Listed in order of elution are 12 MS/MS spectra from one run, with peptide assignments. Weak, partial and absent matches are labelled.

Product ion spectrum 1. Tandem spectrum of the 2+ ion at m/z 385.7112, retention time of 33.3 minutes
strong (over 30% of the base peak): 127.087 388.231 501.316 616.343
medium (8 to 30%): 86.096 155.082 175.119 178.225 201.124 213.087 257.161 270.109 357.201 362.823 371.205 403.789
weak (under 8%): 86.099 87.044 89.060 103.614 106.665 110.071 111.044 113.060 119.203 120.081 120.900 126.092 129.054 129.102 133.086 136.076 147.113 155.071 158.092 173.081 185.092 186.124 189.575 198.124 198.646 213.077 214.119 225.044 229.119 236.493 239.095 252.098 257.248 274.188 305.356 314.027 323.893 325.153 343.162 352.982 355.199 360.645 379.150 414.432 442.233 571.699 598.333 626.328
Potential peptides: {"GPDINVR": 0.99}
Molecular formula: C32H55N11O11
Cleavages seen: 6 of 6
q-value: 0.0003
Source protein: Glideosome-associated connector (PBANKA_1137800, A0A509APX7)
Neutral mass: 769.408 Da
What each peak is: 175.119: y1; 274.188: y2; 388.231: y3; 501.316: y4; 616.343: y5; 357.201: y6++; 155.082: b2; 270.109: b3; 158.092: y1-NH3; 257.161: y2-NH3; 371.205: y3-NH3; 598.333: y5-H2O; 252.098: b3-H2O; 127.087: a2; 185.092: internal PD-CO; 186.124: internal NV-CO; 201.124: internal DI-CO; 213.087: internal PD; 214.119: internal NV; 229.119: internal DI; 343.162: internal DIN; 442.233: internal DINV; 86.096: immonium L/I

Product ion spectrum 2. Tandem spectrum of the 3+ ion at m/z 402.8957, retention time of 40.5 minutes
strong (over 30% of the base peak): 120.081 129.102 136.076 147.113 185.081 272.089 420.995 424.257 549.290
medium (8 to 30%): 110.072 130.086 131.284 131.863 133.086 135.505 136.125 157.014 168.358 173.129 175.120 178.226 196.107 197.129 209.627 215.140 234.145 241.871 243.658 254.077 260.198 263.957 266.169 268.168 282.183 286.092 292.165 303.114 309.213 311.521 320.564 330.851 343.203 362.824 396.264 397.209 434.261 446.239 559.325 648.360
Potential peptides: {"YKGPLVDSSLK": 0.99}
Molecular formula: C55H91N13O17
Cleavages seen: 7 of 10
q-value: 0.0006
Source protein: Uncharacterized protein (PBANKA_1134500, A0A509AMD1)
Neutral mass: 1205.665 Da
What each peak is: 147.113: y1; 260.198: y2; 434.261: y4; 549.290: y5; 648.360: y6; 292.165: b2; 446.239: b4; 559.325: b5; 129.102: y1-H2O; 130.086: y1-NH3; 268.168: internal GPL; 396.264: internal KGPL; 136.076: immonium Y

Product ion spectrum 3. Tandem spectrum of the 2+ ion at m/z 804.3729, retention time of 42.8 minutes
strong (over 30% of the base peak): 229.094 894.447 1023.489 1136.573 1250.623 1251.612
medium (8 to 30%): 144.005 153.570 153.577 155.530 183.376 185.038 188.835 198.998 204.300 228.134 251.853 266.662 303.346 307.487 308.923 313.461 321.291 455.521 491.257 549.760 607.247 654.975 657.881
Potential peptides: {"NNENIEYLNASGNR": 0.90}
Molecular formula: C65H102N22O26
Cleavages seen: 5 of 13
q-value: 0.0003
Source protein: Leucine-rich repeat protein (PBANKA_1012500, A0A509AN43)
Neutral mass: 1606.731 Da
What each peak is: 894.447: y8; 1023.489: y9; 1136.573: y10; 1250.623: y11; 229.094: b2

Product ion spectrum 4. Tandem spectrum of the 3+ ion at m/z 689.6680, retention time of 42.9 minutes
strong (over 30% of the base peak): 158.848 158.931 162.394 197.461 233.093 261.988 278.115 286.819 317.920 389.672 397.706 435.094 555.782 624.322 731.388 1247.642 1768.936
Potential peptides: {"YNNSNNITNTSIHGIYNK": 0.60, "anything else": 0.40}
Neutral mass: 2065.982 Da
What each peak is: 731.388: y6; 1247.642: y11; 624.322: y11++; 278.115: b2

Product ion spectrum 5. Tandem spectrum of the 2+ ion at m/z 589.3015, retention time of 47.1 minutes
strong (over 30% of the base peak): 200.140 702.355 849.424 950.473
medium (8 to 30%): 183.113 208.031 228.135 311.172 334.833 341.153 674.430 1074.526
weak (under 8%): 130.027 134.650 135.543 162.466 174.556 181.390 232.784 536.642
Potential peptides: {"NITFINNEGR": 0.90}
Molecular formula: C50H80N16O17
Cleavages seen: 3 of 9
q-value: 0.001
Source protein: carbamoyl-phosphate synthase (ammonia) (PBANKA_1406700, A0A509ARA6)
Neutral mass: 1176.588 Da
What each peak is: 702.355: y6; 849.424: y7; 950.473: y8; 228.135: b2; 311.172: b3-H2O; 200.140: a2

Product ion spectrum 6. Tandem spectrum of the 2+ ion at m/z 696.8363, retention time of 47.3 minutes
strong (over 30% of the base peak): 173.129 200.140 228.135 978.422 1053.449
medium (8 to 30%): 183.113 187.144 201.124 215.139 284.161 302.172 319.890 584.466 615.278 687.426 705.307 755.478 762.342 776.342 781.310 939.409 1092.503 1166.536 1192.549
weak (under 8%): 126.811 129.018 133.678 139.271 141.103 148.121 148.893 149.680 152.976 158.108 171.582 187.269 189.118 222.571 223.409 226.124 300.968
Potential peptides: {"SITLSEFSDHEK": 0.90}
Molecular formula: C60H93N15O23
Cleavages seen: 5 of 11
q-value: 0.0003
Source protein: LCCL domain-containing protein (PBANKA_1300700, A0A509API0)
Neutral mass: 1391.658 Da
What each peak is: 615.278: y5; 762.342: y6; 978.422: y8; 1192.549: y10; 201.124: b2; 302.172: b3; 183.113: b2-H2O; 284.161: b3-H2O; 173.129: a2

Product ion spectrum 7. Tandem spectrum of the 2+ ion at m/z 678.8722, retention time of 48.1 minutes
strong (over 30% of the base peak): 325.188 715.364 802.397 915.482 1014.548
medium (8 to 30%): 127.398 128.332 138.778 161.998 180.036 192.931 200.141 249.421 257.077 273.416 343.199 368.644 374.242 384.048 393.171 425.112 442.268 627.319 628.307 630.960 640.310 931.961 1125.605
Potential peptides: {"LTQVLSPEDAGVK": 0.90}
Molecular formula: C59H101N15O21
Cleavages seen: 5 of 12
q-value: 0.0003
Source protein: AP complex subunit beta (PBANKA_1242700, A0A509AQY5)
Neutral mass: 1355.730 Da
What each peak is: 374.242: y4; 715.364: y7; 802.397: y8; 915.482: y9; 1014.548: y10; 343.199: b3; 442.268: b4; 325.188: b3-H2O

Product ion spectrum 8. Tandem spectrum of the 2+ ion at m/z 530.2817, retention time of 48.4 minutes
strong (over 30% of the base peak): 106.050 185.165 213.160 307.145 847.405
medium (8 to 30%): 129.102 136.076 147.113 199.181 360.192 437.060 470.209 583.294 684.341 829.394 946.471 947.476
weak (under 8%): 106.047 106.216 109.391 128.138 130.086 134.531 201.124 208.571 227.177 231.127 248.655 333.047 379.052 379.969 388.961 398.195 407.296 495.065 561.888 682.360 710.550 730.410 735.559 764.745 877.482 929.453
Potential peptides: {"IVYTLYC(cam)K": 0.99}
Molecular formula: C50H78N10O13S
Cleavages seen: 7 of 7
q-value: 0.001
Source protein: Osmiophilic body protein G377 (PBANKA_1463000, A0A509B231)
Neutral mass: 1058.549 Da
What each peak is: 147.113: y1; 307.145: y2; 470.209: y3; 583.294: y4; 684.341: y5; 847.405: y6; 946.471: y7; 213.160: b2; 129.102: y1-H2O; 130.086: y1-NH3; 829.394: y6-H2O; 929.453: y7-NH3; 185.165: a2; 136.076: immonium Y

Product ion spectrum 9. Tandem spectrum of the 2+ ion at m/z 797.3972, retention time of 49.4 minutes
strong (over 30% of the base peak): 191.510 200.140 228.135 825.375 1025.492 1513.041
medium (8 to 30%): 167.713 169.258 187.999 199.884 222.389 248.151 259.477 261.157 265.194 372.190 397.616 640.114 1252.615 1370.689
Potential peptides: {"NLNNISISYAQDNK": 0.90}
Molecular formula: C67H108N20O25
Cleavages seen: 5 of 13
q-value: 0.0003
Source protein: E1 ubiquitin-activating enzyme (PBANKA_1440700, A0A509AV22)
Neutral mass: 1592.780 Da
What each peak is: 261.157: y2; 825.375: y7; 1025.492: y9; 1252.615: y11; 228.135: b2; 200.140: a2

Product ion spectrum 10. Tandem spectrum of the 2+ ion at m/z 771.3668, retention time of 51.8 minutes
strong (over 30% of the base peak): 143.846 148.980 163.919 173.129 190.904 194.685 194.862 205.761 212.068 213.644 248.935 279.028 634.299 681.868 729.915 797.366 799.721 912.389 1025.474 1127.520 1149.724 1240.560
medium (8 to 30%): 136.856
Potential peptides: {"SLTNTIDYGC(cam)EIR": 0.90}
Molecular formula: C64H104N18O24S
Cleavages seen: 5 of 12
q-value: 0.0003
Source protein: Nuclear formin-like protein MISFIT (PBANKA_1038200, A0A509ANE6)
Neutral mass: 1540.719 Da
What each peak is: 634.299: y5; 797.366: y6; 912.389: y7; 1025.474: y8; 1240.560: y10; 173.129: a2

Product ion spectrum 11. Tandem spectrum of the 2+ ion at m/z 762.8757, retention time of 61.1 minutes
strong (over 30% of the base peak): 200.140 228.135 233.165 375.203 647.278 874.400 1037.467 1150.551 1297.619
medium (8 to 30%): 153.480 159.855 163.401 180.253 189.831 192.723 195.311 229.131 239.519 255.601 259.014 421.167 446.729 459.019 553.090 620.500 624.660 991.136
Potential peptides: {"NIFLYNINDENR": 0.90}
Molecular formula: C67H101N19O22
Cleavages seen: 5 of 11
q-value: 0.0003
Source protein: Uncharacterized protein (PBANKA_1365100, A0A509AYN3)
Neutral mass: 1523.737 Da
What each peak is: 647.278: y5; 874.400: y7; 1037.467: y8; 1150.551: y9; 1297.619: y10; 228.135: b2; 375.203: b3; 200.140: a2

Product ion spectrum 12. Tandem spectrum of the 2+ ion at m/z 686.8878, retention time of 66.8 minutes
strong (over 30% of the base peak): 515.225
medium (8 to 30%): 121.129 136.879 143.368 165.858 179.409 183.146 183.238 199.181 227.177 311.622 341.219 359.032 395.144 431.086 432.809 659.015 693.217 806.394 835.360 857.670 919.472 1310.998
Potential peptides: {"LINIINSLETDK": 0.90}
Molecular formula: C60H105N15O21
Cleavages seen: 4 of 11
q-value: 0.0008
Source protein: Glideosome-associated connector (PBANKA_1137800, A0A509APX7)
Neutral mass: 1371.761 Da
What each peak is: 806.394: y7; 919.472: y8; 227.177: b2; 341.219: b3; 199.181: a2

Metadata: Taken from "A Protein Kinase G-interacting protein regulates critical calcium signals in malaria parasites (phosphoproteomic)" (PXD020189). Sample source (organism): Plasmodium berghei ANKA. The study examines how the cGMP-dependent protein kinase PKG controls calcium signals in malaria parasites through its partner protein ICM1. Phosphoproteomic analysis in Plasmodium berghei gametocytes maps a densely phosphorylated ICM1 region whose phosphorylation depends on PKG activity. Enzyme used for proteolysis: trypsin. The spectra were recorded on Orbitrap Fusion Lumos.